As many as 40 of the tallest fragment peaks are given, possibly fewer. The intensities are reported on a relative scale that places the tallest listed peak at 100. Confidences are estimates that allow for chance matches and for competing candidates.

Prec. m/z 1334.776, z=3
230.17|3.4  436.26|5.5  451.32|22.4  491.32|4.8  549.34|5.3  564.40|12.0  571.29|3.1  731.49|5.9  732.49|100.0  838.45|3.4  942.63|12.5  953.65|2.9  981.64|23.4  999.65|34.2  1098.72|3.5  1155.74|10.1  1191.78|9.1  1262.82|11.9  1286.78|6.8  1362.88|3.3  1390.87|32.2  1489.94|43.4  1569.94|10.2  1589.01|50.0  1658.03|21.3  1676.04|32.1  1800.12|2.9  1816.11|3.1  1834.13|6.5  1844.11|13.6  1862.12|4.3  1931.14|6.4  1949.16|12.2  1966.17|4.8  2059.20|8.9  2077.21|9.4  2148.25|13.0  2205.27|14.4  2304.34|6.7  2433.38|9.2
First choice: (+304.21)-MLK(+304.21)PLAQVVSWSQAGVEPSVMGVGPIPAIK(+304.21)
Assignment confidence: 99%
Other contenders: none
PTMs: a TMTpro tag on the N-terminus, a TMTpro tag on K3 and a TMTpro tag on K30
Calculated mass: 4001.3032 Da
Matched intensity: 96%
Bond coverage: 24 of 29
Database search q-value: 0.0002
Observed mass: 4001.306 Da
Identified fragments:
436.26	b1
451.32	y1
491.32	b3++
549.34	b2
564.40	y2
571.29	PSVMGV internal
732.49	y4
942.63	y6
953.65	a3
981.64	b3
999.65	y7
1098.72	y8
1155.74	y9
1191.78	b5
1262.82	b6
1286.78	y10
1362.88	a7
1390.87	b7
1489.94	b8
1569.94	y13
1589.01	b9
1658.03	b10-H2O
1676.04	b10
1834.13	a11
1844.11	b11-H2O
1862.12	b11
1931.14	b12-H2O
1949.16	b12
2059.20	b13-H2O
2077.21	b13
2148.25	b14
2205.27	b15
2304.34	b16
2433.38	b17

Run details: The analysed material came from Rattus norvegicus. The sample: material: hippocampus; time: young adult (8 weeks old at start); tmt mix: ethanol gavage and water gavage rats; fraction: 6. Digestion protease: trypsin. The experiment used Q Exactive HF as its mass spectrometer.